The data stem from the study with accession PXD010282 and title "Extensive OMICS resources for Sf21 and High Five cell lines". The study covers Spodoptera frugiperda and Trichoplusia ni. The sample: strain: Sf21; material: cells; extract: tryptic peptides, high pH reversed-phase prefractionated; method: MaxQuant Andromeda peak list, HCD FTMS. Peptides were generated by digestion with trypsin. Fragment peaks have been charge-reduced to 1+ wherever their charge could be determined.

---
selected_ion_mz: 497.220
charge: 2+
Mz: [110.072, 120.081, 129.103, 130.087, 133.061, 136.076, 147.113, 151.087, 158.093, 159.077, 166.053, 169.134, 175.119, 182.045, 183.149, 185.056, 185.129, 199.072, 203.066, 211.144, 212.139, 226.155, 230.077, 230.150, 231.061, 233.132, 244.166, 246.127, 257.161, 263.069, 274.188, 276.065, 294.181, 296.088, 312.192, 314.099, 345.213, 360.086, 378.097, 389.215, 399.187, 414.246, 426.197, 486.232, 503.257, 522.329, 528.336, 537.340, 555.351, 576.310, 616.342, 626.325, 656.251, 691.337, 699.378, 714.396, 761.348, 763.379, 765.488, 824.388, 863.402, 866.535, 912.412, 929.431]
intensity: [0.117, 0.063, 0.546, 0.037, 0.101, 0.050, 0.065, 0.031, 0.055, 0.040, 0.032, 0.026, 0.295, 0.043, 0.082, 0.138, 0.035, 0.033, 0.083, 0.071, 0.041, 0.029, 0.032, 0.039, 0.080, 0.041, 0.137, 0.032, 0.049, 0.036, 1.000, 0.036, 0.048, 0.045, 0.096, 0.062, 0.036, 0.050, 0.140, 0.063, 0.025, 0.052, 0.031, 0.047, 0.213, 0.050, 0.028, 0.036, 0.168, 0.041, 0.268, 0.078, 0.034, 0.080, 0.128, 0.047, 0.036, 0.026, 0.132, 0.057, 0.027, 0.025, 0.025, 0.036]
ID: DDM[Oxidation]LNDVR
Certainty: possible
Runners-up: DDM[Oxidation]INDVR - possible
Ions assigned, assuming the first:
- y1-NH3, 158.09
- y1, 175.12
- a2, 203.07
- ND internal, 230.08
- b2, 231.06
- y2-NH3, 257.16
- DM[Oxidation] internal, 263.07
- y2, 274.19
- b3-CH4SO, 314.10
- b3-H2O, 360.09
- b3, 378.10
- y3, 389.22
- y4-NH3, 486.23
- y4, 503.26
- y5, 616.34
- b6-CH4SO, 656.25
- y6-CH4SO, 699.38
- y6, 763.38